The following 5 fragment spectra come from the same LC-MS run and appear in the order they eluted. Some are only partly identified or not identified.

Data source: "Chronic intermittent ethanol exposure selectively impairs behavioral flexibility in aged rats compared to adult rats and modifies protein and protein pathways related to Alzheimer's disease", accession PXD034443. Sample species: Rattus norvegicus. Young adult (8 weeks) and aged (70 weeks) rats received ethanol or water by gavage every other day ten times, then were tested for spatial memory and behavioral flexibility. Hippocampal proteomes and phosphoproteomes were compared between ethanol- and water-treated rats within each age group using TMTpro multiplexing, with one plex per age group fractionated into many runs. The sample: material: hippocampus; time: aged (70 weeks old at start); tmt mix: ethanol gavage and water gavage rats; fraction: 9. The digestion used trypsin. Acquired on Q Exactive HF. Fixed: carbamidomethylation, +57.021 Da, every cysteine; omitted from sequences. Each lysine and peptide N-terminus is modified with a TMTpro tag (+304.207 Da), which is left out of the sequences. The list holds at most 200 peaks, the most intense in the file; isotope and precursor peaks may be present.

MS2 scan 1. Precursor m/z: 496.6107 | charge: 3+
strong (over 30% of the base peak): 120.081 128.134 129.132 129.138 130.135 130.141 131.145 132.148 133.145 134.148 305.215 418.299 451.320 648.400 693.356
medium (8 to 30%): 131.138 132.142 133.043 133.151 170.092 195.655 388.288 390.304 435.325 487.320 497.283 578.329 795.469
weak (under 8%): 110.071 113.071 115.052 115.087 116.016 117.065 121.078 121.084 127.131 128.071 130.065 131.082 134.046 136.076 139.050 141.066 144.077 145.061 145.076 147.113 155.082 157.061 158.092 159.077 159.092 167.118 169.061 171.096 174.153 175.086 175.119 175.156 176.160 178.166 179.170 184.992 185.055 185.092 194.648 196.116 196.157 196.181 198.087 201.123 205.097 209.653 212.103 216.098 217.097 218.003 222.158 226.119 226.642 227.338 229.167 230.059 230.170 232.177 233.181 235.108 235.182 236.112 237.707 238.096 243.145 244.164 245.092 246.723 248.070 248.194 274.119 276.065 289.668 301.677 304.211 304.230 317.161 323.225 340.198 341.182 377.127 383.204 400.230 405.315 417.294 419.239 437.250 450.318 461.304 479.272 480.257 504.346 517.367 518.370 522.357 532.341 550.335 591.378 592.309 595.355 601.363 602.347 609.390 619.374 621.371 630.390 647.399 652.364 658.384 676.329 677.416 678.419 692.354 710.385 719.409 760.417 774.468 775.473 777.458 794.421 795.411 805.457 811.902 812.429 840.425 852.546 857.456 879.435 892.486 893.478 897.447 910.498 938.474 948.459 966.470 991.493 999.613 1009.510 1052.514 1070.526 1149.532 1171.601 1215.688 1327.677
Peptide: LCDFGS(-18.01)AK (prob. 0.90)
Bonds covered: 7 of 7 | Neutral mass: 1486.810 Da
Fragment assignments: 120.081 (immonium F); 693.356 (b3); 648.400 (y4); 418.299 (b1); 451.320 (y1); 128.134 (tag reporter); 132.148 (tag reporter); 129.132 (tag reporter); 130.141 (tag reporter); 130.135 (tag reporter); 134.148 (tag reporter); 133.145 (tag reporter); 305.215 (cleaved tag); 131.145 (tag reporter); 129.138 (tag reporter); 133.151 (tag reporter); 131.138 (tag reporter); 132.142 (tag reporter); 133.043 (immonium C(cam)); 578.329 (b2); 390.304 (a1); 795.469 (y5); 522.357 (y2); 840.425 (b4); 812.429 (a4); 276.065 (internal CD); 198.087 (internal GS(-18.01)A); 591.378 (y3); 550.335 (a2); 121.084 (immonium F isotope); 113.071 (internal S(-18.01)A-CO); 879.435 (b5-H2O); 910.498 (y6); 630.390 (y4-H2O); 897.447 (b5); 141.066 (internal S(-18.01)A); 966.470 (b6); 938.474 (a6); 274.119 (internal FGS(-18.01)); 1070.526 (y7); 504.346 (y2-H2O); 777.458 (y5-H2O); 892.486 (y6-H2O); 248.070 (internal CD-CO); 948.459 (b6-H2O); 1052.514 (y7-H2O); 205.097 (internal FG); 127.131 (tag reporter); 893.478 (y6-NH3); 134.046 (immonium C(cam) isotope)

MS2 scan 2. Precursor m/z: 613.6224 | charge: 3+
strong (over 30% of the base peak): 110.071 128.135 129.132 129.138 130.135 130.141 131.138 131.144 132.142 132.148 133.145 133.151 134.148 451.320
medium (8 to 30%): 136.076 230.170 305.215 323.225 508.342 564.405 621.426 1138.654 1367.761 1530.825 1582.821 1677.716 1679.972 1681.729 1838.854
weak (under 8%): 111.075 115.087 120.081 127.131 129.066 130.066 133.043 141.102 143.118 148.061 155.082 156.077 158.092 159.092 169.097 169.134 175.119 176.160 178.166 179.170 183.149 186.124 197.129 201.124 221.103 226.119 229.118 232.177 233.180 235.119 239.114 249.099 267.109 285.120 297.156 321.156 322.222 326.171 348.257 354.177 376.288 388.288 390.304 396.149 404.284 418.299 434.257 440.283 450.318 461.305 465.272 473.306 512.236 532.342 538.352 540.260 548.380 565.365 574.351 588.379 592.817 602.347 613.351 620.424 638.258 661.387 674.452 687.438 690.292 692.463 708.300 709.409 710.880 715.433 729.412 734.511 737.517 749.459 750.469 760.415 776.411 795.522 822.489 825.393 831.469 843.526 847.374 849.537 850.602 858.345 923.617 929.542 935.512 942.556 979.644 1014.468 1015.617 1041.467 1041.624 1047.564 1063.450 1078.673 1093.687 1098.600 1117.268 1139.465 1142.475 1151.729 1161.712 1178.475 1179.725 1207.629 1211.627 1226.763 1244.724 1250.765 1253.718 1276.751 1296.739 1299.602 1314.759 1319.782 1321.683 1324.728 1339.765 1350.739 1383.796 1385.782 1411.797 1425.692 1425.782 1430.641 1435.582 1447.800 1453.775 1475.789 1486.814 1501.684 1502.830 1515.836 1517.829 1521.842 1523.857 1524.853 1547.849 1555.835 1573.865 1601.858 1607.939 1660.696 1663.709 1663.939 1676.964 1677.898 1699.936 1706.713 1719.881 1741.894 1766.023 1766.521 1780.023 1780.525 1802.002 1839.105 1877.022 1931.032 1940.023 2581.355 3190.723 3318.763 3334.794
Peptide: VGAEDTDGIDMAYR plus a sodium ion in place of a proton (+21.982 Da), site not determined (prob. 0.40); none of these (prob. 0.60)
Neutral mass: 1837.845 Da
Fragment assignments: 131.138 (tag reporter); 132.142 (tag reporter); 130.135 (tag reporter); 128.135 (tag reporter); 133.145 (tag reporter); 129.132 (tag reporter); 134.148 (tag reporter); 130.141 (tag reporter); 131.144 (tag reporter); 129.138 (tag reporter); 132.148 (tag reporter); 133.151 (tag reporter); 1838.854 (parent); 136.076 (immonium Y); 305.215 (cleaved tag); 540.260 (y4); 825.393 (y7); 175.119 (y1); 1063.450 (y9); 1299.602 (b10); 776.411 (b5); 404.284 (b1); 1014.468 (b7); 532.342 (b3); 1501.684 (b12); 127.131 (tag reporter); 1178.475 (y10); 461.305 (b2); 158.092 (y1-NH3); 376.288 (a1); 1430.641 (b11); 661.387 (b4); 638.258 (y5-NH3); 1435.582 (y13); 321.156 (y2-NH3)

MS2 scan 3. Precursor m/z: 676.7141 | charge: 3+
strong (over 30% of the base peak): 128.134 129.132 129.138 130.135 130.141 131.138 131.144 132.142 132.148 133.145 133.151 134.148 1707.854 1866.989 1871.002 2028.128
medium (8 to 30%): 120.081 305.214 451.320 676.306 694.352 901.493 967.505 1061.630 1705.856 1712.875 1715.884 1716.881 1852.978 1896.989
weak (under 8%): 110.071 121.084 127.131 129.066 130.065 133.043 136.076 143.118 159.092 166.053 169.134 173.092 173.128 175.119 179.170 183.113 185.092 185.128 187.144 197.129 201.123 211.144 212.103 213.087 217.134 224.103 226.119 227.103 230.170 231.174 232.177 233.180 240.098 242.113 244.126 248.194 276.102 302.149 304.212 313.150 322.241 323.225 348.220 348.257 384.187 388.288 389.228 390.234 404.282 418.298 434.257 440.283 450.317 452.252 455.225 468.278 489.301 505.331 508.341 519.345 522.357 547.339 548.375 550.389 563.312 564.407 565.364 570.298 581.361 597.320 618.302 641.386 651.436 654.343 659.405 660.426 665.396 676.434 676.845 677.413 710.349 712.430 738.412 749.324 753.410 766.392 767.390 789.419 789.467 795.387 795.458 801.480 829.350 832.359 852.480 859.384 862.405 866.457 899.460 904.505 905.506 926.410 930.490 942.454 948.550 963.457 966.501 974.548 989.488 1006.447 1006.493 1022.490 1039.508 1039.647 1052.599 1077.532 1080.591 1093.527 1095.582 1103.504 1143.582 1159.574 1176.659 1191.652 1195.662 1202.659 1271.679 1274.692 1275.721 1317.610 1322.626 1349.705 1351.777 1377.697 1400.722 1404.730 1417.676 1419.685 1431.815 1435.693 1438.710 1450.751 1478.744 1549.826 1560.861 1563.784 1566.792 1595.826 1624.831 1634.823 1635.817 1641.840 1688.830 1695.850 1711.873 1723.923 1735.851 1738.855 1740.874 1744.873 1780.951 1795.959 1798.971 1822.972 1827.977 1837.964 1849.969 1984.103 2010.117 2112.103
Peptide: unidentified
Neutral mass: 2027.120 Da

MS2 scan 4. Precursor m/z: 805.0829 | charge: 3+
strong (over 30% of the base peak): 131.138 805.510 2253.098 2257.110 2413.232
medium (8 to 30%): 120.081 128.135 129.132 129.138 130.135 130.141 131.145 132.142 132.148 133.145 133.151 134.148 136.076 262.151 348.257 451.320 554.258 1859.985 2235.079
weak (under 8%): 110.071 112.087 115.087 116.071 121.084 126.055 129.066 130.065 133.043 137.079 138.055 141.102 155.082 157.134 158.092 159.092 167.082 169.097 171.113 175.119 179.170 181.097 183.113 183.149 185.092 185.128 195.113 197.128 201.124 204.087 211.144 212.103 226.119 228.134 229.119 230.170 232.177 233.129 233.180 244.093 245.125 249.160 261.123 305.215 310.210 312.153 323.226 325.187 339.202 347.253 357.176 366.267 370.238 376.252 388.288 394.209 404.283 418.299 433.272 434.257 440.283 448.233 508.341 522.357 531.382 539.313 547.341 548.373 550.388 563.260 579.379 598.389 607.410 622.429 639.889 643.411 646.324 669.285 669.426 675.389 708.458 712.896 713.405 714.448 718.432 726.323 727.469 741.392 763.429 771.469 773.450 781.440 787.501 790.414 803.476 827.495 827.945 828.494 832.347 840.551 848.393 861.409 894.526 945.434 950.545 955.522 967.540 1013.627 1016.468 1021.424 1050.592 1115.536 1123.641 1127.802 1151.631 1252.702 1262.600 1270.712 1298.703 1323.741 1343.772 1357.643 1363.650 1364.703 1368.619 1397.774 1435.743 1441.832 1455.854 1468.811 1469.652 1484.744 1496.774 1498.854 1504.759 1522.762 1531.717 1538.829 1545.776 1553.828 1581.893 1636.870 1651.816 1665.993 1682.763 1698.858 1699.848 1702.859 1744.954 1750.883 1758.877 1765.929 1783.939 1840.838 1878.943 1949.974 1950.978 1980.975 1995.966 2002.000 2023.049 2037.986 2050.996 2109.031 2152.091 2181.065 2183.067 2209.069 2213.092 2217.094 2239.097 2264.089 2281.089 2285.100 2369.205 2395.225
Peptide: none found
Neutral mass: 2412.227 Da

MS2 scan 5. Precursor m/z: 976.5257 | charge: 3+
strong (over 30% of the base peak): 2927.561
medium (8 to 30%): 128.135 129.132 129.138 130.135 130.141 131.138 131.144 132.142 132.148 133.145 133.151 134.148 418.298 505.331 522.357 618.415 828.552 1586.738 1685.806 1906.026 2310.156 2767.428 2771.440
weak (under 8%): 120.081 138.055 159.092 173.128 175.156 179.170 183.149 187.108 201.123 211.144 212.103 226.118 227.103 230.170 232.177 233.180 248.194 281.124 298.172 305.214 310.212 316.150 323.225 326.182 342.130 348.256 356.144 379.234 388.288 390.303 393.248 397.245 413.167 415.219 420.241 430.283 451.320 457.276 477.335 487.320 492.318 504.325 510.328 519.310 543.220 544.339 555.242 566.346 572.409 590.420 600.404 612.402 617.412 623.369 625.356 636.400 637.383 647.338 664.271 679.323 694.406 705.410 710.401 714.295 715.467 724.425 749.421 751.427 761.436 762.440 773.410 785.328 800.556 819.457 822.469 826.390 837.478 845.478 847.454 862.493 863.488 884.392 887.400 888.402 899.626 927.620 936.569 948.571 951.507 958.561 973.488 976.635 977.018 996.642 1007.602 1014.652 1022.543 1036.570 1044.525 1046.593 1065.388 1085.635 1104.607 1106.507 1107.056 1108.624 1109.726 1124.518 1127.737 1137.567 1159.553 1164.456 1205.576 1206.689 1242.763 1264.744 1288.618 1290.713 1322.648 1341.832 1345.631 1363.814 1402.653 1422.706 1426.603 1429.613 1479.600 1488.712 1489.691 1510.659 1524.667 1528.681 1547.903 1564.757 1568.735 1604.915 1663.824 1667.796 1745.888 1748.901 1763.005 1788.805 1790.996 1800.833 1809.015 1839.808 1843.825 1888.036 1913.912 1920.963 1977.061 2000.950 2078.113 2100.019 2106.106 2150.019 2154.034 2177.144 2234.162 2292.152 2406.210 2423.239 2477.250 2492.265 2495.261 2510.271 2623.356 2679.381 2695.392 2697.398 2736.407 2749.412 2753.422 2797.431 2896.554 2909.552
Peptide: LSIPLVSLDVPSGWDAEAGGDAK with a sodium ion in place of a proton (+21.982 Da) (unlocalised) (prob. 0.90)
Organism: Rattus norvegicus | Neutral mass: 2926.555 Da
Fragment assignments: 2927.561 (parent); 130.141 (tag reporter); 618.415 (b3); 2310.156 (y20); 129.132 (tag reporter); 128.135 (tag reporter); 1586.738 (y13); 130.135 (tag reporter); 131.144 (tag reporter); 132.148 (tag reporter); 133.145 (tag reporter); 133.151 (tag reporter); 129.138 (tag reporter); 1685.806 (y14); 134.148 (tag reporter); 505.331 (b2); 132.142 (tag reporter); 131.138 (tag reporter); 1906.026 (b15); 418.298 (b1); 522.357 (y2); 828.552 (b5); 2406.210 (b21); 1022.543 (y8); 600.404 (b3-H2O); 1242.763 (b9); 927.620 (b6); 590.420 (a3); 451.320 (y1); 2510.271 (y22); 822.469 (y6); 2000.950 (y17); 2106.106 (b17); 305.214 (cleaved tag); 751.427 (y5); 625.356 (internal PLVSLD); 715.467 (b4); 390.303 (a1); 1800.833 (y15); 2100.019 (y18); 487.320 (b2-H2O); 1014.652 (b7); 1489.691 (y12); 1341.832 (b10); 2423.239 (y21); 211.144 (internal IP); 2177.144 (b18); 996.642 (b7-H2O); 694.406 (y4); 1913.912 (y16); 2292.152 (y20-H2O); 1402.653 (y11); 310.212 (internal PLV); 1159.553 (y9); 951.507 (y7); 1977.061 (b16); 183.149 (internal IP-CO); 637.383 (y3); 316.150 (internal SLD); 2477.250 (b22); 2078.113 (a17); 397.245 (internal PLVS); 415.219 (internal VSLD); 899.626 (a6); 800.556 (a5); 1345.631 (y10); 1568.735 (y13-H2O); 2234.162 (b19); 1109.726 (b8-H2O); 477.335 (a2); 1667.796 (y14-H2O); 201.123 (internal SI); 1107.056 (y19++); 159.092 (immonium W); 173.128 (internal SI-CO); 1127.737 (b8); 187.108 (internal VS); 510.328 (internal PLVSL); 2492.265 (y22-H2O)